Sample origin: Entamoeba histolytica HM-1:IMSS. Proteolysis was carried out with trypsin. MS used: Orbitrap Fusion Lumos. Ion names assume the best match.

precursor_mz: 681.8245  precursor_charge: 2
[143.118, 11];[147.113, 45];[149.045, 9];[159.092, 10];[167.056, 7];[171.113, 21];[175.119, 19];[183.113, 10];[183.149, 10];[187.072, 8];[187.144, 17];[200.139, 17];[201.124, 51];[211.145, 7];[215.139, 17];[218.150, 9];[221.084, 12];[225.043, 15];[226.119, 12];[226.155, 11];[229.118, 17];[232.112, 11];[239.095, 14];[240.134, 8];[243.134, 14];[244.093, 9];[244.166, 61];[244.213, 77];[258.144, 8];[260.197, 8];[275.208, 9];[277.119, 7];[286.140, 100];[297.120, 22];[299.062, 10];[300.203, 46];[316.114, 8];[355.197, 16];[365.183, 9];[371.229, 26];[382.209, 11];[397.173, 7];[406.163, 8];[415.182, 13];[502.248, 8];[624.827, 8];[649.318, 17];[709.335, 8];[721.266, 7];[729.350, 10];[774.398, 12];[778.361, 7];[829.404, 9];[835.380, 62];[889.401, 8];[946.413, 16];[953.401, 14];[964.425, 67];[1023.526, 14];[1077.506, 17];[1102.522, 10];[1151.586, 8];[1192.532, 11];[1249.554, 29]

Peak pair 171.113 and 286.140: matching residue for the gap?
gap=115.027; residue=aspartate (D); residue mass=115.027

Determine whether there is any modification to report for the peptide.
No, none to report.

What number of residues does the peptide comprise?
It contains 12 residues.

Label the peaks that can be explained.
a2+ (143.118), y1+ (147.113), b2+ (171.113), int. EG (187.072), int. DI-CO (201.124), int. IE-CO (215.139), y2-H2O+ (226.155), int. DI (229.118), int. IE (243.134), y2+ (244.166), a3+ (258.144), int. EF (277.119), b3+ (286.140), int. EGE (316.114), y3-H2O+ (355.197), int. EFE (406.163), int. GDIE (415.182), y4+ (502.248), y5+ (649.318), y6+ (778.361), y7+ (835.380), y8-H2O+ (946.413), y8+ (964.425), y9+ (1077.506), y10+ (1192.532), y11+ (1249.554)

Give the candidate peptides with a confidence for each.
LGDIEGEFEEPK [high]

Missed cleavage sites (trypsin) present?
There are none.